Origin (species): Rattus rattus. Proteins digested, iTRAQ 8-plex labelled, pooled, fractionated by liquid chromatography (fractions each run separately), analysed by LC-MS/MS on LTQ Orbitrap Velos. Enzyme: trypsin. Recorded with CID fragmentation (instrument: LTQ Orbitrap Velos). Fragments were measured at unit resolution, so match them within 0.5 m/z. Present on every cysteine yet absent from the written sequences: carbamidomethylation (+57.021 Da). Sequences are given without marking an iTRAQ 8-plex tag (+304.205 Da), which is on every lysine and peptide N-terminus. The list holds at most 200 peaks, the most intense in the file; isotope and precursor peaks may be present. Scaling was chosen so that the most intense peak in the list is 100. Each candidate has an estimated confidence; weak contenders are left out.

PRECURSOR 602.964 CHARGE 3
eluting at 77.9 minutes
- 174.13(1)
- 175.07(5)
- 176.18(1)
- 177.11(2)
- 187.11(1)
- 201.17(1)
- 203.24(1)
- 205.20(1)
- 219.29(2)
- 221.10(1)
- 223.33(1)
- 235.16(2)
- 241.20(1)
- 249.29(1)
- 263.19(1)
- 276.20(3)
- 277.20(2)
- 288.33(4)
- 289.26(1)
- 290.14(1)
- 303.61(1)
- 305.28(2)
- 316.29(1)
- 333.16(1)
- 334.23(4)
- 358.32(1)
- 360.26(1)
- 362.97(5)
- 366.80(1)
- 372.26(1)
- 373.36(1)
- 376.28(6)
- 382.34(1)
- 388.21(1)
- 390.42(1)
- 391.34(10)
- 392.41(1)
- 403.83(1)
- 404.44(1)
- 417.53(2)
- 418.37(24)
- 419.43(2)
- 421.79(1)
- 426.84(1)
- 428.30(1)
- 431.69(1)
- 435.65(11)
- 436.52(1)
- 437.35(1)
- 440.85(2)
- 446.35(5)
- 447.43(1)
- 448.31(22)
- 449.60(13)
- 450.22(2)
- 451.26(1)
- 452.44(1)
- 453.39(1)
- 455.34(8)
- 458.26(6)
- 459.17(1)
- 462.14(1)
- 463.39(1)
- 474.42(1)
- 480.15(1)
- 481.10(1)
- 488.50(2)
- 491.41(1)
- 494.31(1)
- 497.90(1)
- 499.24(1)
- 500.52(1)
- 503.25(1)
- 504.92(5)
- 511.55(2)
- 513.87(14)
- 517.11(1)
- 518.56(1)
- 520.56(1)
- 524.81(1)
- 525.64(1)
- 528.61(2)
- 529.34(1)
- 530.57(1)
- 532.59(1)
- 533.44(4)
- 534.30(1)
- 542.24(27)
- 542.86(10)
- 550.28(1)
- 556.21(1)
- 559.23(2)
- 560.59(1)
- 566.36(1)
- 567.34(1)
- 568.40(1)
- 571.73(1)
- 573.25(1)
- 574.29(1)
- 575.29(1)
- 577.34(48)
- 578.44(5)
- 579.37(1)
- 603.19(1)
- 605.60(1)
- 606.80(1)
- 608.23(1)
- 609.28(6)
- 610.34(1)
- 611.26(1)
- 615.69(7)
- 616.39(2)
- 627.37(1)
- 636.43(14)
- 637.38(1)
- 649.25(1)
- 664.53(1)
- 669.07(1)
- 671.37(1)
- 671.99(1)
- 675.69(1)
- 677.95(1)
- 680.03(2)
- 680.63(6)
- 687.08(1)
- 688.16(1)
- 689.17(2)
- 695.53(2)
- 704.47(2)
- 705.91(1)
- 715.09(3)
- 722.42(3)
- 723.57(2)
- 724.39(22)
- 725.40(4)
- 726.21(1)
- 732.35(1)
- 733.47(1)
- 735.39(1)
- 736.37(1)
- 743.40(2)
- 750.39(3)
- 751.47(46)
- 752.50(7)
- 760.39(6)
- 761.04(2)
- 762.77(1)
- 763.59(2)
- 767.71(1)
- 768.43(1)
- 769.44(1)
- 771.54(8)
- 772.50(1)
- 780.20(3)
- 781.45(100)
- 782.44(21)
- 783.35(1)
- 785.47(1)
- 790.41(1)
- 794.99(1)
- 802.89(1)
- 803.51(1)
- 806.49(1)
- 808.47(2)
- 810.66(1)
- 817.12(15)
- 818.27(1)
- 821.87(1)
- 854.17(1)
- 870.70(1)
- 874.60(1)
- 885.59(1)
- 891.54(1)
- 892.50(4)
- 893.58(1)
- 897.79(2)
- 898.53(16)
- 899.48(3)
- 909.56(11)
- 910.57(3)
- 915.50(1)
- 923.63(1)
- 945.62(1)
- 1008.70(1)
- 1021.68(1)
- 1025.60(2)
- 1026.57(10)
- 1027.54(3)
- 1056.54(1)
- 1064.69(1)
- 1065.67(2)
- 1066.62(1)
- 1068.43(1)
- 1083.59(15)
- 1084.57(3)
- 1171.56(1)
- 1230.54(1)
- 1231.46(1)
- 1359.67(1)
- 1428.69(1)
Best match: LW(diox)DFQGFECIR
Est. probability: 90%
Not ruled out: none found
PTMs: dioxidation on W2
Calculated monoisotopic mass: 1805.8714 Da
Matched intensity: 69%
Cleavages seen: 10 of 10
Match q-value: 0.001
Protein match: Platelet-activating factor acetylhydrolase IB subunit alpha (Pafah1b1, P63004)
Protein positions: 176-186
Precursor neutral mass: 1805.870 Da
Assignments: y6 at 781.45, y4 at 577.34, b3 at 751.47, b6 2+ at 542.24, b1 at 418.37, y5 at 724.39, y3 at 448.31, y6 iso1 at 782.44, b4 at 898.53, b10 2+ at 817.12, b6 at 1083.59, b2 at 636.43, b5 2+ at 513.87, y7 at 909.56, y6 2+ at 391.34, b5 at 1026.57, y7 2+ at 455.34, b3 iso1 at 752.50, b9 2+ at 760.39, b8 2+ at 680.63, y5 2+ at 362.97, y4 iso1 at 578.44, y7-H2O 2+ at 446.35, y1 at 175.07, b5-H2O 2+ at 504.92, y2 at 288.33, b6-H2O 2+ at 533.44, y5 iso1 at 725.40, y7-NH3 at 892.50, b5 iso1 at 1027.54, b6 iso1 at 1084.57, b4 iso1 at 899.48, y7 iso1 at 910.57, b6-H2O at 1065.67, b1 iso1 at 419.43, b2 iso1 at 637.38, b6-H2O iso1 at 1066.62, y7-NH3 iso1 at 893.58